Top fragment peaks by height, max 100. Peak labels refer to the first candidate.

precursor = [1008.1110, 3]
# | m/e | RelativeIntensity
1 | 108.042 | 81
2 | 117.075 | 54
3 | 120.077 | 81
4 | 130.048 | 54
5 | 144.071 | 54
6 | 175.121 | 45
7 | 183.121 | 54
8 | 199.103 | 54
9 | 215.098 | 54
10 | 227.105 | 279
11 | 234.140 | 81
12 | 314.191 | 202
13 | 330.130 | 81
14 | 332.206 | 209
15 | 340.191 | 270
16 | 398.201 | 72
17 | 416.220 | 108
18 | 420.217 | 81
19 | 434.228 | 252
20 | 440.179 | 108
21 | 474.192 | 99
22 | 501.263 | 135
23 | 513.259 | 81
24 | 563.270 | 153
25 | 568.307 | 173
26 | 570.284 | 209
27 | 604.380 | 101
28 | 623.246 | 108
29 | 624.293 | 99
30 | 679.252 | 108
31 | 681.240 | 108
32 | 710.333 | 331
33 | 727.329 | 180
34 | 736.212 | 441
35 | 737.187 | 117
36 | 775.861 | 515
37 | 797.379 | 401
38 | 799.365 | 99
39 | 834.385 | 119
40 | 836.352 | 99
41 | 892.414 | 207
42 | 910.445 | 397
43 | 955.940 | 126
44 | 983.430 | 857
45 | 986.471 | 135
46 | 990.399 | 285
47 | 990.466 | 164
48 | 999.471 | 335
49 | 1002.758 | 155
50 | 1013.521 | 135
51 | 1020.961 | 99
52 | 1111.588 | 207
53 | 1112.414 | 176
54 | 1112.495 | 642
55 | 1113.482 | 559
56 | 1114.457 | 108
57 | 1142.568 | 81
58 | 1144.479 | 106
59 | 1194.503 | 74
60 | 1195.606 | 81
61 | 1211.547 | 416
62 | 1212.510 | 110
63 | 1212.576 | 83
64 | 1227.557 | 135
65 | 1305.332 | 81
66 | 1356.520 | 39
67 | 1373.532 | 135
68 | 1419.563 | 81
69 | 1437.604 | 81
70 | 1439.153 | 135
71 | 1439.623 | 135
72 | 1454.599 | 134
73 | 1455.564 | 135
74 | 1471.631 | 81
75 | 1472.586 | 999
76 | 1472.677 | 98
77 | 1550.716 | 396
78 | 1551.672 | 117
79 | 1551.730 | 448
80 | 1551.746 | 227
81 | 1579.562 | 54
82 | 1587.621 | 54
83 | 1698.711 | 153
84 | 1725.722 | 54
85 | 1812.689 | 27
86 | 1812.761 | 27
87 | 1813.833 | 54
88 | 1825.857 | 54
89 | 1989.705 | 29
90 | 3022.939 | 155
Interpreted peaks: 434.228 [y4] | 563.270 [y5 +E] | 710.333 [y6 +F] | 797.379 [y7 +S] | 983.430 [y9 +GE] | 1112.495 [y10 +E] | 1211.547 [y11 +V] | 727.329 [y13^2+ +EL] | 1550.716 [y14 +P] | 775.861 [y14^2+] | 570.284 [b6] | 1373.532 [b13] | 1472.586 [b14 +V] | 1698.711 [b16 +PE] | 416.220 [y4-H2O] | 1194.503 [y11-NH3] | 440.179 [b5-NH3] | 624.293 [b7-NH3] | 1356.520 [b13-NH3] | 1454.599 [b14-H2O] | 1455.564 [b14-NH3] | 1551.672 [b15-H2O] | 330.130 [AEE internal] | 1551.730 [y14 13C]
Candidates:
1. DNLGGIAEEEDDDVPELVEGESFEEASK (confidence 90%)
Formula: C126H192N30O56 | Mass error: +0.4 ppm | Share of listed intensity explained: 45% | Bonds covered: 12 of 27 | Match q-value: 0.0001 | Precursor neutral mass: 3021.311 Da | Order not shown by the fragments: D1-I6, A7-D13, G20-E21, E25-K28

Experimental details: Experimental condition: organism: Physcomitrella patens. Cleaved with trypsin. The data come from TripleTOF 5600.